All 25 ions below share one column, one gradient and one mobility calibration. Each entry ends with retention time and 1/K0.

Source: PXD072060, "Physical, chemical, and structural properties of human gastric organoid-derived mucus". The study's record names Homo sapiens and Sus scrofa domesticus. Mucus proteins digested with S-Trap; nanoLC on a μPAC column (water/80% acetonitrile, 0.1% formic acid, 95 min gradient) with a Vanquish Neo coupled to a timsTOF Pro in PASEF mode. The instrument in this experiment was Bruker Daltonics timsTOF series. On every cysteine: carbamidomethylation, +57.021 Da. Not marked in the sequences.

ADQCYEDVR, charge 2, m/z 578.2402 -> 1/K0 0.840, RT 11.5 min
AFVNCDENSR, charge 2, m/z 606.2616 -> 1/K0 0.849, RT 11.6 min
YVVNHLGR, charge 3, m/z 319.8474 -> 1/K0 0.674, RT 14.4 min
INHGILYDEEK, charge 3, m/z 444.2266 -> 1/K0 0.728, RT 19.5 min
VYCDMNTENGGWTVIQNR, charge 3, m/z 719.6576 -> 1/K0 0.890, RT 36.9 min
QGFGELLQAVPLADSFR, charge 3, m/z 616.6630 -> 1/K0 0.890, RT 67.2 min
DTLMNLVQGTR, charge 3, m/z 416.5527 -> 1/K0 0.735, RT 39.5 min
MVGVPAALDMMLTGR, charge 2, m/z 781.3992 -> 1/K0 0.992, RT 65.9 min
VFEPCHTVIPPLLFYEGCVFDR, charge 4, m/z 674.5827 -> 1/K0 0.903, RT 71.8 min
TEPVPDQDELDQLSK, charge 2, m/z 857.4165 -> 1/K0 1.005, RT 33.5 min
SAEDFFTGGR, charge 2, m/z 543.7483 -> 1/K0 0.796, RT 26.9 min
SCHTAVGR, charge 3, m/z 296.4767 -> 1/K0 0.679, RT 1.9 min
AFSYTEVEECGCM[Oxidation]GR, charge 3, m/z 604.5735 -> 1/K0 0.806, RT 33.3 min
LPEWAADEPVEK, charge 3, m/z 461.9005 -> 1/K0 0.741, RT 31.9 min
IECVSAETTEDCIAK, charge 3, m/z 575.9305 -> 1/K0 0.839, RT 25.0 min
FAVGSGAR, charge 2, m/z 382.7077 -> 1/K0 0.725, RT 10.9 min
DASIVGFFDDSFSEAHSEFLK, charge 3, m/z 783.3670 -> 1/K0 0.949, RT 69.7 min
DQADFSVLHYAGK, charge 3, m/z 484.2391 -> 1/K0 0.786, RT 33.6 min
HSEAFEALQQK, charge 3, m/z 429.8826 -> 1/K0 0.735, RT 19.0 min
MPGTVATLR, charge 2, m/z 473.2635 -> 1/K0 0.783, RT 23.2 min
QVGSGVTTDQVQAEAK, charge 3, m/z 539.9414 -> 1/K0 0.794, RT 19.0 min
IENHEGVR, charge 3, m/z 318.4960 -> 1/K0 0.686, RT 2.7 min
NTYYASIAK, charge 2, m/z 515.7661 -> 1/K0 0.813, RT 18.8 min
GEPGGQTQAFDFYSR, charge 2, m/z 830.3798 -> 1/K0 0.980, RT 33.1 min
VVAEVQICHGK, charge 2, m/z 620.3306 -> 1/K0 0.888, RT 17.3 min